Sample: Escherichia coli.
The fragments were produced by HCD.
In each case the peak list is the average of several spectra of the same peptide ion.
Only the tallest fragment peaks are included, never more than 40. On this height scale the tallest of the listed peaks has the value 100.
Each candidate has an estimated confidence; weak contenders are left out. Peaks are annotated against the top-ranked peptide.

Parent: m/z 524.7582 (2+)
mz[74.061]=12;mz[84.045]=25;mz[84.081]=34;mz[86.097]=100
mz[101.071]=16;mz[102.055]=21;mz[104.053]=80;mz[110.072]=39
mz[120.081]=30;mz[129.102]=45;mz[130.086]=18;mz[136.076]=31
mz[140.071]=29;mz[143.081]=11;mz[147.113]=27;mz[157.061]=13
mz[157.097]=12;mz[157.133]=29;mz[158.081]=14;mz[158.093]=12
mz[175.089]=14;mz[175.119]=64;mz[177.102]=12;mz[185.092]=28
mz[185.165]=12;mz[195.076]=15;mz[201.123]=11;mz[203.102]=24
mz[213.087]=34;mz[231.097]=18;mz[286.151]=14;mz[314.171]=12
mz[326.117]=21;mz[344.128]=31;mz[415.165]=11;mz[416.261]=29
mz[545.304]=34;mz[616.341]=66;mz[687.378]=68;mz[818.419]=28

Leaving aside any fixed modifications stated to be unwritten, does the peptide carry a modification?
No, there is none to report.

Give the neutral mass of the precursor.
Evaluating 2 × (m/z − 1.00728) gives 1047.502 Da.

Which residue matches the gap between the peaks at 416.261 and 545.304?
It works out to 129.043, which fits glutamate (E) (residue mass 129.043).

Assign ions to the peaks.
y1 at 175.119 | y3 at 416.261 | y4 at 545.304 | y5 at 616.341 | y6 at 687.378 | y7 at 818.419 | b2 at 231.097 | y1-17 at 158.093 | y2-17 at 286.151 | b2-18 at 213.087 | b3-18 at 344.128 | b4-18 at 415.165 | a1 at 102.055 | a2 at 203.102 | int(AA) at 143.081 | int(AEL) at 314.171 | immonium T at 74.061 | immonium E-18 at 84.045 | immonium L/I at 86.097 | immonium Q at 101.071 | immonium M at 104.053

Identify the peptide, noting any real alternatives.
ETMAAELQR
Certainty: confident

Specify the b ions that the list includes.
b2.

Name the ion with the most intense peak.
m/z 86.097 is assigned as immonium L/I, that is, the immonium ion of leucine or isoleucine.

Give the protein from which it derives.
DNA mismatch repair protein MutS (mutS, P23909), residues 164 to 172.